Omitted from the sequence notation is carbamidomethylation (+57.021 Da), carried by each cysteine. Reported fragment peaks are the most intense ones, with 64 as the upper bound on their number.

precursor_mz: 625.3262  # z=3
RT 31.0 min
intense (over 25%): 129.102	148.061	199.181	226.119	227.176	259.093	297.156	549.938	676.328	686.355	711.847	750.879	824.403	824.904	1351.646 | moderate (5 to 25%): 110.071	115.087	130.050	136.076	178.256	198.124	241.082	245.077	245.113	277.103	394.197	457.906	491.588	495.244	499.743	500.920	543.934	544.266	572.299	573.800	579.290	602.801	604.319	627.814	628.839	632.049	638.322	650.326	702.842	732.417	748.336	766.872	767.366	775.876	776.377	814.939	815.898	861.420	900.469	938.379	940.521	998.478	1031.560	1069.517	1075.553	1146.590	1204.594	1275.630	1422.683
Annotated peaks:
ion	m/z
imm(H)	110.071
y1-H2O+	130.050
y1+	148.061
internal PQ-CO	198.124
a2+	199.181
internal PQ	226.119
b2+	227.176
internal DE	245.077
y2-H2O+	259.093
y2+	277.103
internal PQA	297.156
y8++	499.743
y15+++	549.938
internal PQAPAN	579.290
internal PANAHL	604.319
y12++	676.328
y13-H2O++	702.842
y13++	711.847
y6+	748.336
y14-H2O++	766.872
y14-NH3++	767.366
y14++	775.876
y14++ isotope	776.377
y15++	824.403
y15++ isotope	824.904
y7+	861.420
y8+	998.478
y9+	1069.517
y12+	1351.646
y13+	1422.683
Best candidate: ILPQAPANAHLKDLDEE
ID confidence: high, 99%
PTMs: none; Calculated monoisotopic mass: 1872.9581 Da; Share of listed intensity explained: 69%; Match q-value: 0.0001; Neutral mass: 1872.957 Da

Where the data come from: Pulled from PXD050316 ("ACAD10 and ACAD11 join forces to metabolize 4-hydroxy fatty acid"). Derived from Homo sapiens. Conditions of this sample: material: cell lysate affinity pull-down; extract: anti-HA pull-down. Proteins were proteolysed with Glu-C. The instrument was Orbitrap Fusion Lumos, and the fragmentation method was HCD.